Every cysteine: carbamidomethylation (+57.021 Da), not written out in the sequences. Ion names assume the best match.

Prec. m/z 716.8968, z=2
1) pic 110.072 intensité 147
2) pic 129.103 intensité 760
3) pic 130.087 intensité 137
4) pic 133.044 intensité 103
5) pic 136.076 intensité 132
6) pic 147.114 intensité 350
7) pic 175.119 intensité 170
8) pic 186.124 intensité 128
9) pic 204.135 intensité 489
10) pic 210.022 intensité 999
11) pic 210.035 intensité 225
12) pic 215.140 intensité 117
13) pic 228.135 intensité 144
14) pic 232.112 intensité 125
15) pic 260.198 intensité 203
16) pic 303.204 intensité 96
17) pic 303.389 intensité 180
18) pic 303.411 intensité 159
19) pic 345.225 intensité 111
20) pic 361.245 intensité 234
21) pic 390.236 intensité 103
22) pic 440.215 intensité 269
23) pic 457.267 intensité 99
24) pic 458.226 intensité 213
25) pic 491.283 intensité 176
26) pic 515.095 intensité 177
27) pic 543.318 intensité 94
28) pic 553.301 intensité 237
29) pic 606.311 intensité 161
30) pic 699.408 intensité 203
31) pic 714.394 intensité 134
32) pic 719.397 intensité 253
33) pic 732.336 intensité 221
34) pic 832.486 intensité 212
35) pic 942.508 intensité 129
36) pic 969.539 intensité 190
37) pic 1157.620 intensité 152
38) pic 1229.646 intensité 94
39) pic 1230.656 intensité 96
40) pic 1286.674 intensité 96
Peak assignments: 110.07 = imm(H), 129.10 = y1-18, 130.09 = y1-17, 147.11 = y1, 186.12 = y2-18, 204.14 = y2, 303.20 = y3, 390.24 = y4, 491.28 = y5, 606.31 = y6, 714.39 = b6, 719.40 = y7, 832.49 = y8, 942.51 = b8, 969.54 = y9, 1157.62 = y11, 1229.65 = b11, 1230.66 = b11 iso1, 1286.67 = b12
Candidate sequences: {"KFSTHILDTSVGK": "confident, 99%"}
PTMs: none | Formula: C64H105N17O20 | Bond coverage: 10 of 12 | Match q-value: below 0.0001 | Source protein: 5-hydroxyisourate hydrolase (anon-AE003828.1, A1Z8C9) | Residues: 5-17 | Species: Drosophila melanogaster | Neutral mass: 1431.779 Da

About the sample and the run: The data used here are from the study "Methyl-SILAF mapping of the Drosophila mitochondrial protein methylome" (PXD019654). Source organism: Drosophila melanogaster. Protein digestion was performed with trypsin. Fragmentation technique: HCD.